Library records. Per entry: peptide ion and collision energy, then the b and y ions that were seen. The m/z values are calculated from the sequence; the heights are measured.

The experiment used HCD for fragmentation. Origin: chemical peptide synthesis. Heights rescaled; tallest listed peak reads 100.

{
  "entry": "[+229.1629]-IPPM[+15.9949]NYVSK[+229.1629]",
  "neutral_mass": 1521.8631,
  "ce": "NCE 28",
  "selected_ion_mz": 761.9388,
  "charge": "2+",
  "productMz": [343.254, 376.276, 440.307, 463.308, 542.289, 562.376, 590.815, 725.440, 1180.623],
  "h": [100, 4, 4, 11, 7, 7, 89, 7, 21],
  "label": ["b1", "y1", "b2", "y2", "y7²⁺", "y3", "y8²⁺", "y4", "y8"]
}

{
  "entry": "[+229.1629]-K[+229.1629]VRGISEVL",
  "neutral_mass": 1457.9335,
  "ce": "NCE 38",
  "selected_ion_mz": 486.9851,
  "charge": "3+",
  "productMz": [132.102, 231.170, 421.802, 450.313, 506.855, 550.371, 614.893, 664.427],
  "h": [16, 4, 2, 1, 2, 9, 100, 9],
  "label": ["y1", "y2", "b3²⁺", "b4²⁺", "b5²⁺", "b6²⁺", "b7²⁺", "b8²⁺"]
}

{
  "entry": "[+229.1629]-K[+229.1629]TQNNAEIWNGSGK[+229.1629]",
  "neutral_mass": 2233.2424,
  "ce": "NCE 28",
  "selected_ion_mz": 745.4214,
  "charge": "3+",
  "productMz": [294.218, 376.276, 408.771, 433.297, 439.240, 465.792, 520.329, 522.814, 558.332, 577.351, 587.428, 622.854, 679.396, 691.394, 772.435, 829.457, 857.967, 877.473, 901.484, 990.557, 1044.620, 1115.657, 1119.600, 1244.700, 1357.784, 1418.723],
  "h": [1, 6, 3, 10, 4, 5, 9, 13, 19, 33, 1, 100, 82, 37, 20, 18, 6, 30, 2, 8, 2, 2, 3, 3, 3, 1],
  "label": ["b1²⁺", "y1", "b3²⁺", "y2", "y6²⁺", "b4²⁺", "y3", "b5²⁺", "b6²⁺", "y4", "b1", "b7²⁺", "b8²⁺", "y5", "b9²⁺", "b10²⁺", "b11²⁺", "y6", "b12²⁺", "y7", "b5", "b6", "y8", "b7", "b8", "y11"]
}

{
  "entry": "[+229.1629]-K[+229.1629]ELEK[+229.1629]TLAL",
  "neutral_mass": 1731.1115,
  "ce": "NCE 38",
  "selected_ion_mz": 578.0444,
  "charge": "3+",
  "productMz": [132.102, 203.139, 294.218, 358.739, 415.281, 479.802, 587.428, 658.431, 708.955, 716.471, 765.497, 774.529, 801.016, 829.555, 903.571, 958.597, 1016.655, 1145.698],
  "h": [12, 17, 23, 100, 42, 46, 6, 25, 29, 10, 19, 23, 8, 4, 15, 6, 17, 8],
  "label": ["y1", "y2", "b1²⁺", "b2²⁺", "b3²⁺", "b4²⁺", "b1", "b5²⁺", "b6²⁺", "b2", "b7²⁺", "y5", "b8²⁺", "b3", "y6", "b4", "y7", "y8"]
}

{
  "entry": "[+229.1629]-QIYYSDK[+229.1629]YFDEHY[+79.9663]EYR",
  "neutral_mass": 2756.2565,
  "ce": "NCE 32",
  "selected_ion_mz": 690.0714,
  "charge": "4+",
  "productMz": [120.081, 175.119, 338.182, 358.229, 424.160, 467.225, 471.313, 488.682, 546.195, 586.929, 619.729, 625.271, 634.376, 654.282, 678.882, 683.344, 710.255, 760.414, 764.354, 797.440, 807.368, 833.948, 847.313, 861.722, 891.461, 955.982, 980.919, 999.498, 1062.451, 1091.383],
  "h": [9, 16, 26, 11, 37, 6, 27, 28, 9, 14, 5, 4, 28, 5, 34, 14, 38, 22, 7, 5, 11, 10, 8, 8, 100, 33, 5, 12, 7, 11],
  "label": ["imm(F)", "y1", "y2", "b1", "y5²⁺", "y3", "b2", "y6²⁺", "y7²⁺", "y10³⁺", "y8²⁺", "y11³⁺", "b3", "y12³⁺", "b7²⁺", "b12³⁺", "y4", "b8²⁺", "b13³⁺", "b4", "b14³⁺", "b9²⁺", "y5", "b15³⁺", "b10²⁺", "b11²⁺", "y12²⁺", "b6", "y13²⁺", "y7"]
}

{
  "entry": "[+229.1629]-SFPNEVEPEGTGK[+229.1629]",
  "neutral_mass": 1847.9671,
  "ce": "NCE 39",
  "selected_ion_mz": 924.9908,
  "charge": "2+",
  "productMz": [317.202, 376.276, 433.297, 464.271, 534.345, 591.366, 675.366, 720.409, 804.409, 817.462, 903.477, 946.504, 1032.520, 1045.573, 1174.615, 1258.615, 1288.658, 1385.711],
  "h": [72, 45, 26, 68, 8, 35, 10, 5, 38, 100, 20, 19, 24, 10, 4, 8, 5, 16],
  "label": ["b1", "y1", "y2", "b2", "y3", "y4", "b4", "y5", "b5", "y6", "b6", "y7", "b7", "y8", "y9", "b9", "y10", "y11"]
}